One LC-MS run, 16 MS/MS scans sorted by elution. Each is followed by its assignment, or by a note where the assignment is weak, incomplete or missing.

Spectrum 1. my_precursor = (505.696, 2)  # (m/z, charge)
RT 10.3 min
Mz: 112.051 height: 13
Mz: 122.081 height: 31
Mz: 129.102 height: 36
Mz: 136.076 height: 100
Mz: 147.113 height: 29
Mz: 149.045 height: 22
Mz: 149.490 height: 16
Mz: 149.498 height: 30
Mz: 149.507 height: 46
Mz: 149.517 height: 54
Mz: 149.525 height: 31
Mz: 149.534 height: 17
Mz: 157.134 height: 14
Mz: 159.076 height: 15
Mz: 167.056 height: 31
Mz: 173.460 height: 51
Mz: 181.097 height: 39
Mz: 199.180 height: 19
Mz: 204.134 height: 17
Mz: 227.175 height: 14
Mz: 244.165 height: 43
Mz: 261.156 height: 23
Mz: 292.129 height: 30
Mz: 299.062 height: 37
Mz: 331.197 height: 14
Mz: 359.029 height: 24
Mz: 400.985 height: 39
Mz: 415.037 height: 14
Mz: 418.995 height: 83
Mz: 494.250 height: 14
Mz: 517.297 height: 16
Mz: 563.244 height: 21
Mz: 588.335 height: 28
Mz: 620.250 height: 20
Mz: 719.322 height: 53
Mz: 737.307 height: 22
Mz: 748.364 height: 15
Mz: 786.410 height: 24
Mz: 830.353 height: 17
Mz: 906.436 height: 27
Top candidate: no confident match

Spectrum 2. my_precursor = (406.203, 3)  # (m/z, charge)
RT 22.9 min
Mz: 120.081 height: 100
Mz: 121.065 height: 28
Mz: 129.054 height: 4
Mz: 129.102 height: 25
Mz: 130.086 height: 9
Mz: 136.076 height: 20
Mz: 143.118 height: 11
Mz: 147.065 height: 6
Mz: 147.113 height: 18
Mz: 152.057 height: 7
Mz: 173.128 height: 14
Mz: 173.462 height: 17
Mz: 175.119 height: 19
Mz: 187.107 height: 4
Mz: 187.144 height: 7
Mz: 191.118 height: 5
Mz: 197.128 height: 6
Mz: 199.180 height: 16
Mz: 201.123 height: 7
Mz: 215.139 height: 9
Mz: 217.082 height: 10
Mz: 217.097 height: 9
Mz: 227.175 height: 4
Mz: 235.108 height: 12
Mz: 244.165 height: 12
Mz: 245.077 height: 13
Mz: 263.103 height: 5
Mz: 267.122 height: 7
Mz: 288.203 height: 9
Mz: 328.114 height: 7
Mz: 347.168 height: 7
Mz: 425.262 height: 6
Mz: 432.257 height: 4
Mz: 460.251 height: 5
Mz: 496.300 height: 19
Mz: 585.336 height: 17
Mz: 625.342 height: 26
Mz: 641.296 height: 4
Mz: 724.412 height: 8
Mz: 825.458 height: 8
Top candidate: FDETVEAHIR, probability 99%
PTMs: none
Calculated monoisotopic mass: 1215.5884 Da
Intensity explained: 49%
What each peak is: imm F at 120.08, internal-TV-CO at 173.13, y1 at 175.12, internal-TV at 201.12, internal-DE-CO at 217.08, a2 at 235.11, internal-DE at 245.08, b2 at 263.10, y2 at 288.20, y3 at 425.26, y4 at 496.30, y5 at 625.34, y6 at 724.41, y7 at 825.46

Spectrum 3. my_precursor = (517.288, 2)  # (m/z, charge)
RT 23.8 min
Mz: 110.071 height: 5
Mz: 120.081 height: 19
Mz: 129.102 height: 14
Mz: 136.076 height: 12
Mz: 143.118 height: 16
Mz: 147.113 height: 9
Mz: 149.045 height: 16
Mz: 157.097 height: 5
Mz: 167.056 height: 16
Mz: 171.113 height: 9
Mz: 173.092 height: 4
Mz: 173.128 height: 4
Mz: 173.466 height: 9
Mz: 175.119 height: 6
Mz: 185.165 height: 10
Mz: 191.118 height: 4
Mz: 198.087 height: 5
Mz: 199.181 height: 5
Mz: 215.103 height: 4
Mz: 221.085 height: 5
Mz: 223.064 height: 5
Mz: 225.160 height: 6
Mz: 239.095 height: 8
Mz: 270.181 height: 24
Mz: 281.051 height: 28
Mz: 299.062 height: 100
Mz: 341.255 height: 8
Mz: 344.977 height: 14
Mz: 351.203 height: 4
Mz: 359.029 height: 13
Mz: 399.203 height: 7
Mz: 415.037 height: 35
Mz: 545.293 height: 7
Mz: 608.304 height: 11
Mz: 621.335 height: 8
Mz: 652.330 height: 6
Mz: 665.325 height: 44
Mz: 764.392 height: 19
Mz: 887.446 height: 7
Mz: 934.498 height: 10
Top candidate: VGLVGPSGYGK, probability 99%
PTMs: none
Calculated monoisotopic mass: 1032.5604 Da
Intensity explained: 27%
What each peak is: a2 at 129.10, imm Y at 136.08, y1 at 147.11, b2 at 157.10, b3 at 270.18, y6 at 608.30, y7 at 665.33, y8 at 764.39, y10 at 934.50

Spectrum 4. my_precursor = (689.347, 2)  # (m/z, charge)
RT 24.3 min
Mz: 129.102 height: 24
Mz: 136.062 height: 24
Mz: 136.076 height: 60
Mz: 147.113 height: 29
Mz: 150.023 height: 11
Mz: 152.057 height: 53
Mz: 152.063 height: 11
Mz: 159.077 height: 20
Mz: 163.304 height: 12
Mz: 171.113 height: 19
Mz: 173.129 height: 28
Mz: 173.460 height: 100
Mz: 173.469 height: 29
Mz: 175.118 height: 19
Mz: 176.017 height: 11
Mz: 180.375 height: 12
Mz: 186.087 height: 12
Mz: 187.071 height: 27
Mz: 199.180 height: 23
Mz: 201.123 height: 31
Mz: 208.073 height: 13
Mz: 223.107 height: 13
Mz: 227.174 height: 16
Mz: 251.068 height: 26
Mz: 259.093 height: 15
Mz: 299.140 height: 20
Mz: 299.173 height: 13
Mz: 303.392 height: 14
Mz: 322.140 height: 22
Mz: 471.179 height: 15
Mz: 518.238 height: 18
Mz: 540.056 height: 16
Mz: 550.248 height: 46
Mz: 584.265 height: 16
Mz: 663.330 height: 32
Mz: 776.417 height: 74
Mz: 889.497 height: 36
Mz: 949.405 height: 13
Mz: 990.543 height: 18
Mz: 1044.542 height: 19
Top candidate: ADNSTILLSSNDK, probability 99%
PTMs: none
Calculated monoisotopic mass: 1376.6783 Da
Intensity explained: 33%
What each peak is: y1-H2O at 129.10, y1 at 147.11, a2 at 159.08, b2 at 187.07, b5-H2O at 471.18, y5 at 550.25, b6-H2O at 584.27, y6 at 663.33, y7 at 776.42, y8 at 889.50, y9 at 990.54

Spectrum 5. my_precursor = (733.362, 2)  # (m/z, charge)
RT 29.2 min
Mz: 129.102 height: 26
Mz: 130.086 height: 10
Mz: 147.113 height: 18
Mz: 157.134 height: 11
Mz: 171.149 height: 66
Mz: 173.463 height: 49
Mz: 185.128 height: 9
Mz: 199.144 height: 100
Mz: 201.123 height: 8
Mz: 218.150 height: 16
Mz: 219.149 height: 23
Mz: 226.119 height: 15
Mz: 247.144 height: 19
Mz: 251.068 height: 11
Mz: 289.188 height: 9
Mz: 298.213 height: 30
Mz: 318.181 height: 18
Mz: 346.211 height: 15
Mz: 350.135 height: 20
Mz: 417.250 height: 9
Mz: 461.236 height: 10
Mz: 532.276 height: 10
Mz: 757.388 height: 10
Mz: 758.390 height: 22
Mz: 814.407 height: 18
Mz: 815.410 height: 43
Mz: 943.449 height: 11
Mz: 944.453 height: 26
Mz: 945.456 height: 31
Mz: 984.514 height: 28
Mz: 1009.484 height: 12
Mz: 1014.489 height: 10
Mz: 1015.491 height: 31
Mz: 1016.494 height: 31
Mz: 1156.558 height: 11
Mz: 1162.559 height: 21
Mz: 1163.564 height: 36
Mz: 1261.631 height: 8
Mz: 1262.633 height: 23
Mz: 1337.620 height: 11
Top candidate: KNDVSEEVFEAAK, probability 90%
PTMs: none
Calculated monoisotopic mass: 1464.7096 Da
Intensity explained: 14%
What each peak is: y1-H2O at 129.10, y1-NH3 at 130.09, y1 at 147.11, y2-NH3 at 201.12, y2 at 218.15, b2-NH3 at 226.12, y3 at 289.19, y9 at 1009.48, y12 at 1337.62

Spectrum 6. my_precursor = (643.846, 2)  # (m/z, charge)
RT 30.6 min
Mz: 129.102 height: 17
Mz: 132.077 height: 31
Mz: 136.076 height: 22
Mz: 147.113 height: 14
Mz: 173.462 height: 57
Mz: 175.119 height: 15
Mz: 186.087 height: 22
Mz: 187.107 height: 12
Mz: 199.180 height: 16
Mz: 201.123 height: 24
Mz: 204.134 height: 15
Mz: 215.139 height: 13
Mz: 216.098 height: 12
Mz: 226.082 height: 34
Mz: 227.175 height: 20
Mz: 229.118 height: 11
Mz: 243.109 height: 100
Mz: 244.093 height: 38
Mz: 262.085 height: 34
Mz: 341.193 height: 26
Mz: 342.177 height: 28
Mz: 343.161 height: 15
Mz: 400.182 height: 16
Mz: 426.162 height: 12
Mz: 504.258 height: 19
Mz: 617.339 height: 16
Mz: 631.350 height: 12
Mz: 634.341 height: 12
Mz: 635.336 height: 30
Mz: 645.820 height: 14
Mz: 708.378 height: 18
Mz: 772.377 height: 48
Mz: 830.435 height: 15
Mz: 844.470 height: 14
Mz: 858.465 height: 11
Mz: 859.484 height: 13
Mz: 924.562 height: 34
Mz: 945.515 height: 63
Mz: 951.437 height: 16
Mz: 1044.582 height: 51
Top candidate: NQVTNLLYHGK, probability 99%
PTMs: none
Calculated monoisotopic mass: 1285.6779 Da
Intensity explained: 54%
What each peak is: y1-H2O at 129.10, imm Y at 136.08, y1 at 147.11, y2-NH3 at 187.11, internal-LL-CO at 199.18, internal-VT at 201.12, y2 at 204.13, internal-TN at 216.10, b2-NH3 at 226.08, internal-LL at 227.18, b2 at 243.11, y3 at 341.19, b3 at 342.18, y4 at 504.26, y5 at 617.34, precursor-NH3²⁺ at 635.34, y7 at 844.47, y8 at 945.52, y9 at 1044.58

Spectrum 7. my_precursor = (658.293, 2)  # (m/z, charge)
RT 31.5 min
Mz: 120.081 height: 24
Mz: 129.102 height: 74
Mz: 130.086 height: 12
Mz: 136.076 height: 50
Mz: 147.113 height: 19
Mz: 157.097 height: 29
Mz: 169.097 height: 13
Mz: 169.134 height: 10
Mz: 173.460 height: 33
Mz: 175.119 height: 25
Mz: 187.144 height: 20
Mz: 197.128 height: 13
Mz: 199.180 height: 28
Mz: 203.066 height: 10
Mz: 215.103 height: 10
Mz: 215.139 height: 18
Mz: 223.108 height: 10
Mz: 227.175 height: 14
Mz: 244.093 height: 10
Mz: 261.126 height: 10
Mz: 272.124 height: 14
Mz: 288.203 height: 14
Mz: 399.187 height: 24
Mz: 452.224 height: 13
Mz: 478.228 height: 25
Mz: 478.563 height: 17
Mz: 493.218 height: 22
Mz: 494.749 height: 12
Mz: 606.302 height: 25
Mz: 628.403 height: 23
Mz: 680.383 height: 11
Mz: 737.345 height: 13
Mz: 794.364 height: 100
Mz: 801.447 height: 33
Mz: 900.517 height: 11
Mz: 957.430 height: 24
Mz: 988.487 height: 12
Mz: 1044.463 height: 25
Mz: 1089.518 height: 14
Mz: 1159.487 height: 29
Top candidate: GVDSYGMIC(cam)SAR, probability 99%
PTMs: carbamidomethylation on C9
Calculated monoisotopic mass: 1314.5697 Da
Intensity explained: 50%
What each peak is: a2 at 129.10, imm Y at 136.08, b2 at 157.10, y1 at 175.12, internal-DS at 203.07, internal-VD at 215.10, b3 at 272.12, y4 at 493.22, y5 at 606.30, y6 at 737.35, y7 at 794.36, y8 at 957.43, y9 at 1044.46, y10 at 1159.49

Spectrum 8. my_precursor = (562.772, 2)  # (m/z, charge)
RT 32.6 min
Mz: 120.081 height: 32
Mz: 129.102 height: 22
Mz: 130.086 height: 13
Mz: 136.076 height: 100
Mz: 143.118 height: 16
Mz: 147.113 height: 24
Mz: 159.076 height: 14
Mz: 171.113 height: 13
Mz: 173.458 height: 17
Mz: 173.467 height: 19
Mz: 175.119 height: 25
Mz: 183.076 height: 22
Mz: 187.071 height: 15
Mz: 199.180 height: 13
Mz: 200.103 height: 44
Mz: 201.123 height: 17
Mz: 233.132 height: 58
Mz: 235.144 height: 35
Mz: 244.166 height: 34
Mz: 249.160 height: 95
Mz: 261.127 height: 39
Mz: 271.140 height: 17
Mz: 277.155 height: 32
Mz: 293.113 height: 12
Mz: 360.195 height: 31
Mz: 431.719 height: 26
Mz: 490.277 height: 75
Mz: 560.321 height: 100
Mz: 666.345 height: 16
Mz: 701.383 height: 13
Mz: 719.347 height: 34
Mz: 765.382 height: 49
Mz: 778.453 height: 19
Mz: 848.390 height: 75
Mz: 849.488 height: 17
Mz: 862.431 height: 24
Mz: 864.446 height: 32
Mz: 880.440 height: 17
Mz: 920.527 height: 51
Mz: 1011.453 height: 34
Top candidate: IYENDPFAR, probability 99%
PTMs: none
Calculated monoisotopic mass: 1123.5298 Da
Intensity explained: 37%
What each peak is: imm F at 120.08, imm Y at 136.08, y1 at 175.12, a2 at 249.16, b2 at 277.16, y4 at 490.28, y6 at 719.35, y7 at 848.39, y8 at 1011.45

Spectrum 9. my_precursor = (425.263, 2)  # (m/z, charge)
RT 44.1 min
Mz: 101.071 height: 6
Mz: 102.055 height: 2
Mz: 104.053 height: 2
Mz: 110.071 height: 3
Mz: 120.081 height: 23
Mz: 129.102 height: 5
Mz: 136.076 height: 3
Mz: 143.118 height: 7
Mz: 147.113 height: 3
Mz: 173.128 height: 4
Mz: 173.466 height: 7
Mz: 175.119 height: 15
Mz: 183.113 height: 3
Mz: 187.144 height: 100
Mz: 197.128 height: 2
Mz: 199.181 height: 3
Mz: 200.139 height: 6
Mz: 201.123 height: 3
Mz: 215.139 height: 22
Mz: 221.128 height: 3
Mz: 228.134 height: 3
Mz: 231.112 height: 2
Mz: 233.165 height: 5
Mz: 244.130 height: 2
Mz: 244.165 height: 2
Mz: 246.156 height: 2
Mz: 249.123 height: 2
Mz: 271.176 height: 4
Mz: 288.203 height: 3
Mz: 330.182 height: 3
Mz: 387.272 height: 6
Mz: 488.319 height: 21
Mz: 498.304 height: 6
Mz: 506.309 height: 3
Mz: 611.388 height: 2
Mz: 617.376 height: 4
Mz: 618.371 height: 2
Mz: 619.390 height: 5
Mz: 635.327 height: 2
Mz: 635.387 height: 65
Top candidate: no peptide assigned

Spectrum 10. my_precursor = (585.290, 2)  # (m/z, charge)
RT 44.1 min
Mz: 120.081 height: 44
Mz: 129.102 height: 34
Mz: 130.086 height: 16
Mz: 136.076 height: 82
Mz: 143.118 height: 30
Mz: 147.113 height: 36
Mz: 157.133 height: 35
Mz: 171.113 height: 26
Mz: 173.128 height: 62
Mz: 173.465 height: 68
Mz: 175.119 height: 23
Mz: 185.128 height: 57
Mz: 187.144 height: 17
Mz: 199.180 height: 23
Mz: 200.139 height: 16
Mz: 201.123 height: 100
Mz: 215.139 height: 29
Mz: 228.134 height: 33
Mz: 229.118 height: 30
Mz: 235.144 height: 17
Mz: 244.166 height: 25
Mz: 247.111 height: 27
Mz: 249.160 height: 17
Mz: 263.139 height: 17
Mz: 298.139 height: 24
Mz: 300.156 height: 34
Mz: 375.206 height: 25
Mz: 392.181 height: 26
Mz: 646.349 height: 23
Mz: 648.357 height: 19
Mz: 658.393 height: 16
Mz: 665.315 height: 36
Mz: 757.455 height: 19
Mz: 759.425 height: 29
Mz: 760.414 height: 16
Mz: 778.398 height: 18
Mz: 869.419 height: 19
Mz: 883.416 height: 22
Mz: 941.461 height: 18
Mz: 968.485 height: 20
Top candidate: no confident match

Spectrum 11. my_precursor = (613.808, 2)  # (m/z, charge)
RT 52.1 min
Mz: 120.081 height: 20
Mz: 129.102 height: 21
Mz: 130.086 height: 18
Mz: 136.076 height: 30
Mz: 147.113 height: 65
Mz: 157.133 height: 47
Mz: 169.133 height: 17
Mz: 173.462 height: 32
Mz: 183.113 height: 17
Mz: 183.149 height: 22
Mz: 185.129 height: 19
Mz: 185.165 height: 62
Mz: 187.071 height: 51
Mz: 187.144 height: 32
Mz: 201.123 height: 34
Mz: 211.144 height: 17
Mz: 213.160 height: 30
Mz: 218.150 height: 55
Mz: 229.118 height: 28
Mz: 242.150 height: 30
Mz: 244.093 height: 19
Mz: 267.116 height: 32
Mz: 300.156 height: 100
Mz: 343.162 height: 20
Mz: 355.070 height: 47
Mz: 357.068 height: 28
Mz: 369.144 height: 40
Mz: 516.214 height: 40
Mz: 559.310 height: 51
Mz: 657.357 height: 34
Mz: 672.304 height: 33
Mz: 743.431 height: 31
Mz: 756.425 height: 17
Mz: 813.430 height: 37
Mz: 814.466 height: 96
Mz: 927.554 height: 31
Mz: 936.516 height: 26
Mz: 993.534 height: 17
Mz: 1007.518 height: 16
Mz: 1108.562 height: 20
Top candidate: unknown

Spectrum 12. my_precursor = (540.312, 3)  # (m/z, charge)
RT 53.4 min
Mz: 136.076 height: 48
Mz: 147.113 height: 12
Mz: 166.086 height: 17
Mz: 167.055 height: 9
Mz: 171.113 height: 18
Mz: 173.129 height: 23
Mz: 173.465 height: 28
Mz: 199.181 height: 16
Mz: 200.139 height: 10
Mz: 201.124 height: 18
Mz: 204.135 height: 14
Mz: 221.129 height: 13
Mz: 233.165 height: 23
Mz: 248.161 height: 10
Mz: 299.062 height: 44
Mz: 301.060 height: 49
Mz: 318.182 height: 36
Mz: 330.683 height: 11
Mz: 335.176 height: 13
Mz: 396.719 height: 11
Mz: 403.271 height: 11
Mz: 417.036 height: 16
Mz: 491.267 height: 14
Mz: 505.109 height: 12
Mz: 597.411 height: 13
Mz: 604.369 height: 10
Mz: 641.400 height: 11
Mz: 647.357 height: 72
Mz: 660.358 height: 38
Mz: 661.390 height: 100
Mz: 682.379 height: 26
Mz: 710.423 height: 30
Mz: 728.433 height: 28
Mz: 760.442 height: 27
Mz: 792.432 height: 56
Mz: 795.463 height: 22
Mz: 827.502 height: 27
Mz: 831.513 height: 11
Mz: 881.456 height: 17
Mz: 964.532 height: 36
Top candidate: LKGASLASVMGATLATK, probability 90%
PTMs: none
Calculated monoisotopic mass: 1617.9124 Da
Intensity explained: 30%
What each peak is: y1 at 147.11, y2 at 248.16, y8²⁺ at 396.72, y6 at 604.37, b7 at 641.40, y7 at 661.39, b8-H2O at 710.42, b8 at 728.43, y8 at 792.43, b9 at 827.50

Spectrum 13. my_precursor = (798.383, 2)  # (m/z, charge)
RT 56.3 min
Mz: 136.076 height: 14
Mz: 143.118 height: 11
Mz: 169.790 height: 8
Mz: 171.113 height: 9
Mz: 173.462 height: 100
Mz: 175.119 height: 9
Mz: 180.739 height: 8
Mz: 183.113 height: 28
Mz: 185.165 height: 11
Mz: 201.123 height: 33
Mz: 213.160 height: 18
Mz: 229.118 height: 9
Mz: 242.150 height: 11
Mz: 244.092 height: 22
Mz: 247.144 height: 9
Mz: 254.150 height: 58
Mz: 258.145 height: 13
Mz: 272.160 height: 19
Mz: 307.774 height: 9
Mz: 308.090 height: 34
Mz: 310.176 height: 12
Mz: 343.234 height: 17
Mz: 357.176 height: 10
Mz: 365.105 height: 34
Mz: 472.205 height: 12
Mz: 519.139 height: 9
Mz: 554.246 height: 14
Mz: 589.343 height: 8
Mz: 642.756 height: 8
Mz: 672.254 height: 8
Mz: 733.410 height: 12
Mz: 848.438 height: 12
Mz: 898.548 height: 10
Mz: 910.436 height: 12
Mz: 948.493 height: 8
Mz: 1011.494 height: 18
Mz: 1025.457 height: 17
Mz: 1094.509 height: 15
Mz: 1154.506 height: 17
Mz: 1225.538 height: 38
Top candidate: LSAVAEDLGWEDYK, probability 99%
PTMs: none
Calculated monoisotopic mass: 1594.7515 Da
Intensity explained: 40%
What each peak is: imm Y at 136.08, b2-H2O at 183.11, b2 at 201.12, internal-AVA at 242.15, b3-H2O at 254.15, internal-SAV at 258.15, b3 at 272.16, y2 at 310.18, y4 at 554.25, y7 at 910.44, y8 at 1025.46, y9 at 1154.51, y10 at 1225.54

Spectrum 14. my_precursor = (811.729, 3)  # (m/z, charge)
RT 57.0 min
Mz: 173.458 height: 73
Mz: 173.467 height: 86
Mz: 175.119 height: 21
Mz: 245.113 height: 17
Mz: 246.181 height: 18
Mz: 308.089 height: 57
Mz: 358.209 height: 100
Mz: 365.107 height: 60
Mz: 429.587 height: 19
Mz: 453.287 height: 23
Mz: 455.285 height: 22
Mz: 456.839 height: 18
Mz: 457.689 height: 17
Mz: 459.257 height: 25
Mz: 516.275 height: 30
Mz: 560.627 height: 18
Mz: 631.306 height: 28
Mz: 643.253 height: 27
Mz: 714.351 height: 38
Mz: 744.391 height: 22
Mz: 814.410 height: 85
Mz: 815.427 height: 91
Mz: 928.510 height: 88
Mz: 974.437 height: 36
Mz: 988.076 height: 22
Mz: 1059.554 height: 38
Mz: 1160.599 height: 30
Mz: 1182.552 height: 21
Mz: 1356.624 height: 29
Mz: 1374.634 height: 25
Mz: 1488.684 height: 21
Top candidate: GLDPHDQPNIDATMIALDGTPNK, probability 90%
PTMs: none
Calculated monoisotopic mass: 2432.1642 Da
Intensity explained: 45%
What each peak is: y3 at 358.21, y4 at 459.26, y5 at 516.28, y6 at 631.31, y7 at 744.39, y8 at 815.43, y9 at 928.51, b9 at 974.44, y10 at 1059.55, y11 at 1160.60, b13-H2O at 1356.62, b13 at 1374.63

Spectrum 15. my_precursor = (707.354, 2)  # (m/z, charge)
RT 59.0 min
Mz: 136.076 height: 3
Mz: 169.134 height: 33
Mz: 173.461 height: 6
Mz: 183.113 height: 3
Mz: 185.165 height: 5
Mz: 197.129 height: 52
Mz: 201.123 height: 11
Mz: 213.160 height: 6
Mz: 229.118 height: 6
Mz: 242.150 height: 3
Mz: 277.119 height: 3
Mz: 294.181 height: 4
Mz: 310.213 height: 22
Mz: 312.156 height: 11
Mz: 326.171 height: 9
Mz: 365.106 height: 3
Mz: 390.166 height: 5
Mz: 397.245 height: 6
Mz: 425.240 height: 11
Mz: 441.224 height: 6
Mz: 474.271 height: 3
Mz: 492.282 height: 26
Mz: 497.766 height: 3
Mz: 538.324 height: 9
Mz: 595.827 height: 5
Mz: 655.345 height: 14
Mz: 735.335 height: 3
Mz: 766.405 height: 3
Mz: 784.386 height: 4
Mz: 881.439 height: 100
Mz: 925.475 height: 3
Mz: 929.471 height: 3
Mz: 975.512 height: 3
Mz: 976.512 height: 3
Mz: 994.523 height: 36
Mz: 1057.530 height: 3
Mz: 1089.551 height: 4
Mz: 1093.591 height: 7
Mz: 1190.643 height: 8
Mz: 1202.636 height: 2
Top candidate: DIQQYYLDSLR, probability 90%
PTMs: none
Calculated monoisotopic mass: 1412.6936 Da
Intensity explained: 6%
What each peak is: imm Y at 136.08, a2 at 201.12, b2 at 229.12, y6 at 766.41, y7 at 929.47, y8 at 1057.53

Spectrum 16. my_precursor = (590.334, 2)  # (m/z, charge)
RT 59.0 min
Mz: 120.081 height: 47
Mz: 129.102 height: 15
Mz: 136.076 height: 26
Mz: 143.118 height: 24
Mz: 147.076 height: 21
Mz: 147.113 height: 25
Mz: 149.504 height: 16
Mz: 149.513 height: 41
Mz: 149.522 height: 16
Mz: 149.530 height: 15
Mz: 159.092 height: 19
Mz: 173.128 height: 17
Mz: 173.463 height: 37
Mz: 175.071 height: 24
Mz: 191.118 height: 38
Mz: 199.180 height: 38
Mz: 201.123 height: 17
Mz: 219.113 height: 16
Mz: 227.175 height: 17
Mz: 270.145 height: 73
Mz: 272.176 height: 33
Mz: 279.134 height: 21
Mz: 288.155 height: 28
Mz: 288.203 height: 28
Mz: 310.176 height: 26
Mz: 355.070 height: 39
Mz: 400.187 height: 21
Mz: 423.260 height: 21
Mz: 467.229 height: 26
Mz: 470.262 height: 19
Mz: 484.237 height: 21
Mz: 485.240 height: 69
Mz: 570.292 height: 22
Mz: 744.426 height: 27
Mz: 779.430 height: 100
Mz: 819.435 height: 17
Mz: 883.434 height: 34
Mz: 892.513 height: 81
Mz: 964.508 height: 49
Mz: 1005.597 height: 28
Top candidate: SSLINEILYK, probability 99%
PTMs: none
Calculated monoisotopic mass: 1178.6547 Da
Intensity explained: 39%
What each peak is: y1-H2O at 129.10, imm Y at 136.08, a2 at 147.08, y1 at 147.11, b2 at 175.07, b3-H2O at 270.15, b3 at 288.16, y2 at 310.18, y3 at 423.26, internal-LINE at 470.26, y6 at 779.43, y7 at 892.51, y8 at 1005.60

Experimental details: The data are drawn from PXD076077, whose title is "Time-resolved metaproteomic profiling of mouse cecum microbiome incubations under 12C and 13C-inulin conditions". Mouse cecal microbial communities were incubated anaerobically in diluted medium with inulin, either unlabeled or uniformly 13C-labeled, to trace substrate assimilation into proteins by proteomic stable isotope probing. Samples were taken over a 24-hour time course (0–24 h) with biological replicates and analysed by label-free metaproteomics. The proteins had been digested by trypsin. MS/MS on Orbitrap Fusion, fragmentation by HCD.